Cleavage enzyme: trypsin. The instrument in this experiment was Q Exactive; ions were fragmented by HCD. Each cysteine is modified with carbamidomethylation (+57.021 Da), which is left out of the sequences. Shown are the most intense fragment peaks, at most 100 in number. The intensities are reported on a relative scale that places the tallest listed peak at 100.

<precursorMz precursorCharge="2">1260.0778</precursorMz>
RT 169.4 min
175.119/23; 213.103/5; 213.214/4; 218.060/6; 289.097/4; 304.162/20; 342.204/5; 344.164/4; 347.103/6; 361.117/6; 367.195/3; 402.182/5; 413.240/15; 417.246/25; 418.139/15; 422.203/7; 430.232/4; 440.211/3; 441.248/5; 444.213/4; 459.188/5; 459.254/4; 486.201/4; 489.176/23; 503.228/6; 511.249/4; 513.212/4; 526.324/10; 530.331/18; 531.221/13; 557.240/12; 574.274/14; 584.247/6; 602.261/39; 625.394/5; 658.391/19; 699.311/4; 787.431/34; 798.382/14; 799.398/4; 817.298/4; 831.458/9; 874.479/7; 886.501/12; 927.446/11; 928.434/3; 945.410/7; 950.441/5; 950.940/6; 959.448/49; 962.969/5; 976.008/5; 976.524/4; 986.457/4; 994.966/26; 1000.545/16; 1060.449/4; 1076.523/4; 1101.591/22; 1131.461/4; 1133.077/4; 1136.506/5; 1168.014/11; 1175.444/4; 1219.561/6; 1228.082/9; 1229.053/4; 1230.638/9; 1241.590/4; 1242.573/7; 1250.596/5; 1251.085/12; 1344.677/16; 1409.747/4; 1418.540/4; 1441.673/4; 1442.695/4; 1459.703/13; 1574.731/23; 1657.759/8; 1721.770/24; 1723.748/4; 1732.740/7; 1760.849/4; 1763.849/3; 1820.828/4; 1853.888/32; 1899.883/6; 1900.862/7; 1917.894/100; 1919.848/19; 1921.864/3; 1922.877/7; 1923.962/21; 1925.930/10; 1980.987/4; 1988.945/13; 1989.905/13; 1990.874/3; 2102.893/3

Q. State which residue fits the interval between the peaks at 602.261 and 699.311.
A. Observed difference: 97.050. Matching residue: proline (P). Residue mass: 97.053.

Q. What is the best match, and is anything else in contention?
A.
  LAGCEAPVM(ox)DDNETNVEQLLER | confident, 99%

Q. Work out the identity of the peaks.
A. 175.119 [y1]; 304.162 [y2]; 417.246 [y3]; 530.331 [y4]; 658.391 [y5]; 787.431 [y6]; 886.501 [y7]; 1000.545 [y8]; 1101.591 [y9]; 1230.638 [y10]; 1344.677 [y11]; 1459.703 [y12]; 1574.731 [y13]; 1721.770 [y14]; 1820.828 [y15]; 1917.894 [y16]; 959.448 [y16^2]; 1988.945 [y17]; 994.966 [y17^2]; 1168.014 [y20^2]; 402.182 [b4]; 531.221 [b5]; 602.261 [b6]; 699.311 [b7]; 798.382 [b8]; 945.410 [b9]; 1060.449 [b10]; 2102.893 [b19]; 1657.759 [y14-CH4SO]; 1853.888 [y16-CH4SO]; 1899.883 [y16-H2O]; 1900.862 [y16-NH3]; 927.446 [y16-CH4SO^2]; 950.441 [y16-H2O^2]; 950.940 [y16-NH3^2]; 962.969 [y17-CH4SO^2]; 986.457 [y17-NH3^2]; 513.212 [b5-H2O]; 584.247 [b6-H2O]; 503.228 [a5]; 1228.082 [precursor-CH4SO^2]; 218.060 [internal GC]; 289.097 [internal AGC]; 344.164 [internal PVM(ox)]; 347.103 [internal GCE]; 361.117 [internal CEA]; 418.139 [internal AGCE]; 444.213 [internal ETNV]; 459.188 [internal PVM(ox)D]

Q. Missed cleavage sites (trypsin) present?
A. The peptide contains none.

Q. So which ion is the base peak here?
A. The peak at m/z 1917.894 is the ion y16, which here means the last 16 residues (PVMDDNETNVEQLLER), charge 1+.

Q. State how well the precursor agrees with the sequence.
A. The calculated m/z equals 1260.0731; accordingly, the error equals +3.8 ppm.

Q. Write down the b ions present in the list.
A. b4, b5, b6, b7, b8, b9, b10 and b19.